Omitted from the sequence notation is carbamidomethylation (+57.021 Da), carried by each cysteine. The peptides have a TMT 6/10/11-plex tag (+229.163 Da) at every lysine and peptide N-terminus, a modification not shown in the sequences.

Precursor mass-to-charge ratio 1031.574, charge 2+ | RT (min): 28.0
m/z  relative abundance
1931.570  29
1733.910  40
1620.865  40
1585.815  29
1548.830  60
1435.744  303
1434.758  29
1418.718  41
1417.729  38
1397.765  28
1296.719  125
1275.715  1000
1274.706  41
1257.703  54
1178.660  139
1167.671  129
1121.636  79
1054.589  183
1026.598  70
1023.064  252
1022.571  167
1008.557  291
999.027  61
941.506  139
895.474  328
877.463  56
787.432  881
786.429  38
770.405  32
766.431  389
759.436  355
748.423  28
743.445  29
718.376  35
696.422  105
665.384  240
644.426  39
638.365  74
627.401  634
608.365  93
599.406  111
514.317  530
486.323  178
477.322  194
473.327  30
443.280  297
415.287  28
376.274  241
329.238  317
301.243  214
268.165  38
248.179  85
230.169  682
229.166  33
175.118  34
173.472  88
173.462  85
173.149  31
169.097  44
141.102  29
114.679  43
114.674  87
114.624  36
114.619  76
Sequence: VNALCPGLIETGMTK (prob. 99%)
Modifications: only the fixed ones | Monoisotopic mass: 2061.1368 Da | Bond coverage: 14 of 14 | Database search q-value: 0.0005 | Source protein: Uncharacterized protein (CTHT_0001660, G0RZ45) | Observed mass: 2061.133 Da
Fragment assignments:
ion	m/z
whole tag	230.169
int(PGL)	268.165
a1	301.243
b1	329.238
y1	376.274
a2	415.287
b2	443.280
y2	477.322
a3	486.323
b3	514.317
a4	599.406
y3	608.365
b4	627.401
y10++	638.365
y4	665.384
y11++	718.376
y5-H2O	748.423
a5	759.436
y5	766.431
b5-NH3	770.405
b5	787.432
y6-H2O	877.463
y6	895.474
b7	941.506
y7	1008.557
p-H2O++	1022.571
p-NH3++	1023.064
a8	1026.598
b8	1054.589
y8	1121.636
b9	1167.671
y9	1178.660
y10-H2O	1257.703
y10	1275.715
b10	1296.719
b11	1397.765
y11-H2O	1417.729
y11-NH3	1418.718
y11	1435.744
y12	1548.830
b13	1585.815
y14	1733.910

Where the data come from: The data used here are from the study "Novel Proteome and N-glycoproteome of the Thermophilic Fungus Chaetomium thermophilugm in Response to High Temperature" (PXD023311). This sample is of Thermochaetoides thermophila origin. Proteins were subjected to digestion with trypsin. Acquisition: HCD on Q Exactive Plus.